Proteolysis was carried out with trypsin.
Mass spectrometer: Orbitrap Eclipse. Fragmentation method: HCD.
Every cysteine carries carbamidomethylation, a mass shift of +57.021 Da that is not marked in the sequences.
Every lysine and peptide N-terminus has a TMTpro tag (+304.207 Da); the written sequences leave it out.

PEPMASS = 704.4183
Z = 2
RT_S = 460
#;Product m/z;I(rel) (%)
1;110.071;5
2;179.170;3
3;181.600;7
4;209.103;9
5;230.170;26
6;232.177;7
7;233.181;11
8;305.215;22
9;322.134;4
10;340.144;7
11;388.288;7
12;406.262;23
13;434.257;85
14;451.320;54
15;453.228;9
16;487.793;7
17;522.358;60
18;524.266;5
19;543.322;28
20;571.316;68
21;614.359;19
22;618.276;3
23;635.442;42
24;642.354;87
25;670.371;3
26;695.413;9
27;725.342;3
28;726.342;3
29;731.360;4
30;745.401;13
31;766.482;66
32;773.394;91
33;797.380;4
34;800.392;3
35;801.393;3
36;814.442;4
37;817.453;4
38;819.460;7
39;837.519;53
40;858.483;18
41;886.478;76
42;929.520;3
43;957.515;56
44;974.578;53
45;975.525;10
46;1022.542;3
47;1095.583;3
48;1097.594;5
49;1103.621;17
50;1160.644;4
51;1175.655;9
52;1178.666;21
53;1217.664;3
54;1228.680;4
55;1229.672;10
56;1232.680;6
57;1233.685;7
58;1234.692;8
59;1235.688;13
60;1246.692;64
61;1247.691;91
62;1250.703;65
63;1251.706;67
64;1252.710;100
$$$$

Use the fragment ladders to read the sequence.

The 2+ precursor at m/z 704.4183 corresponds to a neutral mass of 1406.822 Da.

y ladder (C-terminus first), start = water + proton (19.018):
y1 451.320: +432.302 = K(+304.21)
y2 522.358: +71.038 = A
y3 635.442: +113.084 = L/I
y4 766.482: +131.040 = M
y5 837.519: +71.037 = A
y6 974.578: +137.059 = H
Difference between MH+ and the last y ion: 433.25 = E with the terminal +304.21

b series, read from the N-terminus, beginning at a proton (1.007):
b1 434.257: +433.250 = E with the terminal +304.21
b2 571.316: +137.059 = H
b3 642.354: +71.038 = A
b4 773.394: +131.040 = M
b5 886.478: +113.084 = L/I
b6 957.515: +71.037 = A
What is left from the last b ion to MH+ less water: 432.30 = K(+304.21)

Peptide matched to the spectrum: EHAMLAK, computed mass 1406.820 Da. The steps do not tell L from I, so the letters chosen there are not shown by the ladders.

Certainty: confident, 99%
Matched peaks:
110.071	imm H
209.103	int(HA)
305.215	intact tag
340.144	int(HAM)
406.262	a1+
434.257	b1+
451.320	y1+
453.228	int(HAML)
487.793	y6++
522.358	y2+
543.322	a2+
571.316	b2+
614.359	a3+
635.442	y3+
642.354	b3+
695.413	p-H2O++
745.401	a4+
766.482	y4+
773.394	b4+
837.519	y5+
858.483	a5+
886.478	b5+
929.520	a6+
957.515	b6+
974.578	y6+